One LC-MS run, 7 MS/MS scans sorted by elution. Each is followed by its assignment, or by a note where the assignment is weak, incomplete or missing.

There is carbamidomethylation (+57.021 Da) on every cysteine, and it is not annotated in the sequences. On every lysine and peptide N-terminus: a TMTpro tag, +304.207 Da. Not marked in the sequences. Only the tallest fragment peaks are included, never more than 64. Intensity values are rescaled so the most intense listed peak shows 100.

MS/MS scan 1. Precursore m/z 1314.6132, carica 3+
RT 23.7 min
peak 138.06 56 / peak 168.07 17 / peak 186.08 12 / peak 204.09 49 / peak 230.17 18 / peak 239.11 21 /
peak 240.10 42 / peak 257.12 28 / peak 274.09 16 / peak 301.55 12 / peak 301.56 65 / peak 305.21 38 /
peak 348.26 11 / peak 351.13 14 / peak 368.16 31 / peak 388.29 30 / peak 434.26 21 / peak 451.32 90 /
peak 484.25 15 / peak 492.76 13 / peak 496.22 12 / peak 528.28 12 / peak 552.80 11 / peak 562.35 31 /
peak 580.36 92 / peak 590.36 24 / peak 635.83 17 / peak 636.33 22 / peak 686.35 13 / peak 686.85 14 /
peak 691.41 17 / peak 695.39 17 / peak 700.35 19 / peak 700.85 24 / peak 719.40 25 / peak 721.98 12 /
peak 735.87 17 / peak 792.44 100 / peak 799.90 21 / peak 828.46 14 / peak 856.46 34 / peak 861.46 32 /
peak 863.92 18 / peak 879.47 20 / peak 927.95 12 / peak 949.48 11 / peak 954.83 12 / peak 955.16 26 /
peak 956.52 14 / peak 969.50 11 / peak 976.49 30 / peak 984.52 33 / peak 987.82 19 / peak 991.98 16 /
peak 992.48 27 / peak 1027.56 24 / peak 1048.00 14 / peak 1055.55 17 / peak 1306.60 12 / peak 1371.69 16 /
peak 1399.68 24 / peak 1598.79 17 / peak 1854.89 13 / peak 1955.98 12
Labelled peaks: y1+ = 451.32, y2+ = 580.36, y3+ = 695.39, y4+ = 792.44, b1+ = 434.26, b2+ = 590.36, b3+ = 719.40, b4+ = 856.46, b5+ = 984.52, b5++ = 492.76, b6+ = 1055.55, b6++ = 528.28, b8++ = 635.83, b9+ = 1399.68, b9++ = 700.35, b10++ = 735.87, b11+ = 1598.79, b11++ = 799.90, b12++ = 863.92, b13+ = 1854.89, b13++ = 927.95, b14++ = 991.98, y2-H2O+ = 562.35, y5-H3PO4+ = 861.46, y6-H3PO4+ = 976.49, y9-H3PO4+ = 1306.60, b5-NH3++ = 484.25, a3+ = 691.41, a4+ = 828.46, a5+ = 956.52, a6+ = 1027.56, a9+ = 1371.69, int. QQ = 257.12, tag ion = 305.21, b8++ iso1 = 636.33, b9++ iso1 = 700.85, b14++ iso1 = 992.48
Peptide call: EREHQASQEAQQQQQQQGLSDQDS(+79.97)PDEK as its M+1 isotope
Reliability: 80%
Next best: EREHQASQEAQQQQQQQGLS(+79.97)DQDSPDEK as its M+1 isotope (15%)
The peaks do not settle the modification site.

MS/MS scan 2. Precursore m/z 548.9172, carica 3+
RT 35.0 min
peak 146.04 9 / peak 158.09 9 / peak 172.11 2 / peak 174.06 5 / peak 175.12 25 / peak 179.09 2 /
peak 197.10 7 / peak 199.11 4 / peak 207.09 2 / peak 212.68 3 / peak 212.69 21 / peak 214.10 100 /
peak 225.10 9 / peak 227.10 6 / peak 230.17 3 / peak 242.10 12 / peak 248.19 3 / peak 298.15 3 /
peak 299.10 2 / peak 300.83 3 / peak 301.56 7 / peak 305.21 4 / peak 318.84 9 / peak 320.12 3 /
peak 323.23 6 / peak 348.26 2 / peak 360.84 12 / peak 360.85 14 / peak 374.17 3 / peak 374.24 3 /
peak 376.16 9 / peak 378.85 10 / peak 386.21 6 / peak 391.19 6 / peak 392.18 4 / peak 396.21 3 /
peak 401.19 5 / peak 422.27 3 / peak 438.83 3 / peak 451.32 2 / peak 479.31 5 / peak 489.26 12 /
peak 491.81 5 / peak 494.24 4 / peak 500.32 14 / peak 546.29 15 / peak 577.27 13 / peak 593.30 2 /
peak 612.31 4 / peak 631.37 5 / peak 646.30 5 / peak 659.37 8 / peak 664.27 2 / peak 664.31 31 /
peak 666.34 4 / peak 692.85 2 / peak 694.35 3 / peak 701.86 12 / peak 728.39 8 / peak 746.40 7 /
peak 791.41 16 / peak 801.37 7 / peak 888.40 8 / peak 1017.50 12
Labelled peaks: y1+ = 175.12, y3+ = 391.19, y4+ = 577.27, y5+ = 664.31, y6+ = 801.37, y6++ = 401.19, y7+ = 888.40, y1-NH3+ = 158.09, y3-NH3+ = 374.17, y5-H2O+ = 646.30, y6-H2O++ = 392.18, b2-H3PO4+ = 489.26, b3-H3PO4+ = 546.29, b4-H3PO4+ = 659.37, b5-H3PO4+ = 746.40, tag ion = 305.21
Peptide call: S(+79.97)N(+0.98)GLSHSWSER
Reliability: 90%
Matched intensity: 29%; Bond coverage: 6 of 10

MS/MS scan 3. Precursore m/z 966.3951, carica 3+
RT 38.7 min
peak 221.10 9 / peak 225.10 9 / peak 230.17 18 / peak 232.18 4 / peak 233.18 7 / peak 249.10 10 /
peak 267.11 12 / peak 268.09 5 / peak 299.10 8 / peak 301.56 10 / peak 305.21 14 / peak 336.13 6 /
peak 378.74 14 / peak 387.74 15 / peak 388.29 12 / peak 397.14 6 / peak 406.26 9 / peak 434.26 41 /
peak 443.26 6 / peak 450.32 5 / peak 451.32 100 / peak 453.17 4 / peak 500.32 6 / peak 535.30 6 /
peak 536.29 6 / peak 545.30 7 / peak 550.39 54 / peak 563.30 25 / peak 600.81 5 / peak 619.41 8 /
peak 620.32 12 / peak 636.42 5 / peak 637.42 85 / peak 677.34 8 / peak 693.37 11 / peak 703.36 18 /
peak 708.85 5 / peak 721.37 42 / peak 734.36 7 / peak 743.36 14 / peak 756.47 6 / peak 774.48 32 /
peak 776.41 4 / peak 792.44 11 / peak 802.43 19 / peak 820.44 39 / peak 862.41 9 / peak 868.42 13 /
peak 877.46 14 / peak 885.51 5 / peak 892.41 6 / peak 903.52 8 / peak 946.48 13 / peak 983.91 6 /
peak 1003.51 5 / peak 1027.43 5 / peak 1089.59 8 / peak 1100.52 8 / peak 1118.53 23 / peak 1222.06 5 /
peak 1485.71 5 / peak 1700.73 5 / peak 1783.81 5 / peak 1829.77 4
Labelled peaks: y1+ = 451.32, y2+ = 550.39, y3+ = 637.42, y4+ = 774.48, y4++ = 387.74, y5+ = 903.52, y7+ = 1089.59, y7++ = 545.30, b1+ = 434.26, b2+ = 563.30, b3+ = 620.32, b4+ = 721.37, b5+ = 820.44, b6+ = 877.46, y3-H2O+ = 619.41, y4-H2O+ = 756.47, y4-H2O++ = 378.74, y5-H2O+ = 885.51, y5-H2O++ = 443.26, y7-H2O++ = 536.29, y8-H2O++ = 600.81, y10-H3PO4++ = 708.85, b4-H2O+ = 703.36, b5-H2O+ = 802.43, b7-H3PO4+ = 946.48, b8-H3PO4+ = 1003.51, b9-H3PO4+ = 1118.53, a1+ = 406.26, a2+ = 535.30, a4+ = 693.37, a5+ = 792.44, int. HS = 225.10, int. EH-H2O = 249.10, int. EH = 267.11, int. GEEH = 453.17, tag ion = 305.21
Peptide call: EEGTVGS(+79.97)GDS(+79.97)S(+79.97)EEGEEHSVK
Reliability: 95%
Matched intensity: 77%; Bond coverage: 12 of 19; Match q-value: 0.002

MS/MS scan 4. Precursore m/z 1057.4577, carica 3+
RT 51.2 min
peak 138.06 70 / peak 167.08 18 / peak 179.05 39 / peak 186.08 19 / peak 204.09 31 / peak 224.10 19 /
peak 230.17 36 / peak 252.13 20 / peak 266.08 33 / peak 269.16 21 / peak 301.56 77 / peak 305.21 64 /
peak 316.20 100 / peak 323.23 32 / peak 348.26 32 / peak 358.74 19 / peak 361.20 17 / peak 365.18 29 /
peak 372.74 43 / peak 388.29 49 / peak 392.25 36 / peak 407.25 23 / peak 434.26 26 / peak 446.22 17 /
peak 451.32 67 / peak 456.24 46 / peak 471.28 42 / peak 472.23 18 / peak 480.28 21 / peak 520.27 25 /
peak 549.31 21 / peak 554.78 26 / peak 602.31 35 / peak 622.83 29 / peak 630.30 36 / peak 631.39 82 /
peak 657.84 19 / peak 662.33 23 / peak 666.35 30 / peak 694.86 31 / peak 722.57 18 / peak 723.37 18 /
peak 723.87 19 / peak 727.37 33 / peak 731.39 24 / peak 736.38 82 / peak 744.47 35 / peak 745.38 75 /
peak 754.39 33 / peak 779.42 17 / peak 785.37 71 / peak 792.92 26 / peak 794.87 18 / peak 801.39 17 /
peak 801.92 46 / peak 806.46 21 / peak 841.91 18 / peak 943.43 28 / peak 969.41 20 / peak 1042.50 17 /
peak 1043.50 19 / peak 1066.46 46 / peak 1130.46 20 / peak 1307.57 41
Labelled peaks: y1+ = 179.05, y2+ = 266.08, y10+ = 1130.46, b1+ = 392.25, b3++ = 365.18, y9-CH4SO+ = 969.41, y10-CH4SO+ = 1066.46, y13-CH4SO+ = 1307.57, b3-H3PO4+ = 631.39, b3-H3PO4++ = 316.20, b4-H3PO4+ = 744.47, b4-H3PO4++ = 372.74, b5-H3PO4++ = 456.24, b6-H3PO4++ = 520.27, int. GPP = 252.13, tag ion = 305.21
Peptide call: SRT(+79.97)LS(+79.97)QSSESGTLPSGPPGHTM(+15.99)EVSC as its M+1 isotope
Reliability: 40%
Next best: SRT(+79.97)LSQSSESGTLPS(+79.97)GPPGHTM(+15.99)EVSC as its M+1 isotope (35%)
The peaks do not settle the modification site.

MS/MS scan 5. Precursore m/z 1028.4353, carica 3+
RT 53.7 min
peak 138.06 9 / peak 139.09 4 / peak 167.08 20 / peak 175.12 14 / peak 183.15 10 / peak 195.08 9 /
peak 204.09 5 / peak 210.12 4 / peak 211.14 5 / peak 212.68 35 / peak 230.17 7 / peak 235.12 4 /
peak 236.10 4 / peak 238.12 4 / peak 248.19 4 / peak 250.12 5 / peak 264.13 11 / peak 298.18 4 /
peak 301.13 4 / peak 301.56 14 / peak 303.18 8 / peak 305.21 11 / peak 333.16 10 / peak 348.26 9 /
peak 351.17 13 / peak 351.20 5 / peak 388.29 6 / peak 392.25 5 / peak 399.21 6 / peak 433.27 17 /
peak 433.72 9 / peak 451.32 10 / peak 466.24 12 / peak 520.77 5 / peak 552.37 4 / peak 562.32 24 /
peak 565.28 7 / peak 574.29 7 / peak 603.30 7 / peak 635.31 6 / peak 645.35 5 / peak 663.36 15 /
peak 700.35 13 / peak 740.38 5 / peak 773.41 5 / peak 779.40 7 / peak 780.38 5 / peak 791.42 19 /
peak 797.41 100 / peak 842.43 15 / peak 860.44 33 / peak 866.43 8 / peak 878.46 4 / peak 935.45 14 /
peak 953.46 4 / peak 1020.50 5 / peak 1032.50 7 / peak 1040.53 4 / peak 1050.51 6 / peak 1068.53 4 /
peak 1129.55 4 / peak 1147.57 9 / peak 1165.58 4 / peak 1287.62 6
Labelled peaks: y1+ = 175.12, y2+ = 303.18, y3+ = 466.24, y4+ = 603.30, y5+ = 700.35, y6+ = 797.41, y6++ = 399.21, b1+ = 433.27, b2+ = 562.32, b3+ = 663.36, b4+ = 791.42, b5+ = 878.46, y6-NH3+ = 780.38, y7-H3PO4+ = 866.43, y7-H3PO4++ = 433.72, y8-H3PO4+ = 953.46, y9-H3PO4+ = 1050.51, y10-H3PO4+ = 1147.57, y10-H3PO4++ = 574.29, b3-H2O+ = 645.35, b4-H2O+ = 773.41, b5-H2O+ = 860.44, int. PL-CO = 183.15, int. PL = 211.14, int. PH = 235.12, int. HY = 301.13, tag ion = 305.21
Peptide call: QETQSPTM(+15.99)S(+79.97)PLAS(+79.97)PPSS(+79.97)PPHYQR
Reliability: 65%
Next best: QETQSPT(+79.97)M(+15.99)SPLAS(+79.97)PPSS(+79.97)PPHYQR (10%); QETQS(+79.97)PTM(+15.99)SPLAS(+79.97)PPSS(+79.97)PPHYQR (10%); QETQS(+79.97)PTM(+15.99)S(+79.97)PLASPPSS(+79.97)PPHYQR (5%)
The peaks do not settle the modification site.

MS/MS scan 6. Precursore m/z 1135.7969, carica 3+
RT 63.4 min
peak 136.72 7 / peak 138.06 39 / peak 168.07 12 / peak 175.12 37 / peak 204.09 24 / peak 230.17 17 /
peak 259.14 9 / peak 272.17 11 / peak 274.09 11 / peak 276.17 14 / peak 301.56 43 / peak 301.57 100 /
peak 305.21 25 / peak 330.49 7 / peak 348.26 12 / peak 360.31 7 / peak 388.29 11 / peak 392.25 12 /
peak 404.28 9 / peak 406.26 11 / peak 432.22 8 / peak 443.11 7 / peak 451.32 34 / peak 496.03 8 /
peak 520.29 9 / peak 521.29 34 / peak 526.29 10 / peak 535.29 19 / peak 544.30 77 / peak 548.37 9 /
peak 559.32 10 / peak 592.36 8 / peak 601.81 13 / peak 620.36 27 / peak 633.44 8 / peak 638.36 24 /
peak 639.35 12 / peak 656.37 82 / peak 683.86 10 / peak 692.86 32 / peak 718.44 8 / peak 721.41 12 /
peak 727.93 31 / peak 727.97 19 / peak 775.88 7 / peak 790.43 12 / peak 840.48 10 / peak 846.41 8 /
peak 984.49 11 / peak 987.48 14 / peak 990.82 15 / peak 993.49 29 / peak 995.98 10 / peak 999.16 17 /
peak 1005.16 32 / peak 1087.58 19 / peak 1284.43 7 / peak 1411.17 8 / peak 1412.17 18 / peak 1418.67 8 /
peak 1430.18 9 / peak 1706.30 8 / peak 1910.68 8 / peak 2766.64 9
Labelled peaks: y1+ = 175.12, y2+ = 276.17, y5+ = 559.32, y6+ = 656.37, y10+ = 1087.58, y10++ = 544.30, y11++ = 601.81, b1+ = 392.25, b2+ = 521.29, b3+ = 620.36, b4+ = 721.41, y2-NH3+ = 259.14, y6-H2O+ = 638.36, y6-NH3+ = 639.35, y10-H2O++ = 535.29, y13-H3PO4++ = 692.86, b5-H3PO4+ = 790.43, a3+ = 592.36, int. SSTR = 432.22, tag ion = 305.21
Peptide call: SEVTS(+79.97)QS(+79.97)GLS(+79.97)NSSDS(+79.97)LDSSTRPPSVTR
Reliability: 80%

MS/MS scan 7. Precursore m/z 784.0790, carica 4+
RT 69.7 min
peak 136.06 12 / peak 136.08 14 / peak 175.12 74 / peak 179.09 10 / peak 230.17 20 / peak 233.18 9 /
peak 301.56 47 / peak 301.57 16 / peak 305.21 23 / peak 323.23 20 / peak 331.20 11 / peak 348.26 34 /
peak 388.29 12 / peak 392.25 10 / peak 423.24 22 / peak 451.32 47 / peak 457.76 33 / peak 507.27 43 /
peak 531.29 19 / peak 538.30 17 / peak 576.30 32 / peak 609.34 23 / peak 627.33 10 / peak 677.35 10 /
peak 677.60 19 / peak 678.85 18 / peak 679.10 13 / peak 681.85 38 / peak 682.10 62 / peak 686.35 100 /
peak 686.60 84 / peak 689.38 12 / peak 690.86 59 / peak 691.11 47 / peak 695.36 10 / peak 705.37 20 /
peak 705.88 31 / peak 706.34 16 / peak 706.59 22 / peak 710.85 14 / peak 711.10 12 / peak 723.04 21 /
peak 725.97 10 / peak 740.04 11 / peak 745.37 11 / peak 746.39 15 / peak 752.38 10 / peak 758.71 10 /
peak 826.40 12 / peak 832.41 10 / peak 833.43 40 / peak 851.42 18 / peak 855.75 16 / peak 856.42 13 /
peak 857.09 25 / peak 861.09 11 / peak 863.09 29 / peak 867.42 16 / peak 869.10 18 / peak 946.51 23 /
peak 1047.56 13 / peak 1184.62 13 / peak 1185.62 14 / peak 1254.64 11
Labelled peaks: y1+ = 175.12, y4+ = 538.30, y5+ = 609.34, y6+ = 746.39, y7+ = 833.43, y8+ = 946.51, y9+ = 1047.56, y10+ = 1184.62, b1+ = 392.25, b2+ = 507.27, y11-H3PO4++ = 627.33, y12-H3PO4++ = 705.37, b3-H3PO4+ = 576.30, b4-H3PO4+ = 689.38, b5-H3PO4++ = 423.24, imm Y = 136.08, tag ion = 305.21, y12-H3PO4++ iso1 = 705.88, y10+ iso1 = 1185.62
Peptide call: SDS(+79.97)LRS(+79.97)FSS(+79.97)DRS(+79.97)HTLSHASYLR
Reliability: 35%
Next best: SDS(+79.97)LRS(+79.97)FS(+79.97)SDRS(+79.97)HTLSHASYLR (30%); SDS(+79.97)LRSFS(+79.97)S(+79.97)DRS(+79.97)HTLSHASYLR (25%)
The peaks do not settle the modification site.

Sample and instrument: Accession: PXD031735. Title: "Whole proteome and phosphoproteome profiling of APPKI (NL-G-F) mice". Taxonomy: Mus musculus. enzyme=trypsin. Instrument: Q Exactive HF (fragmentation by HCD).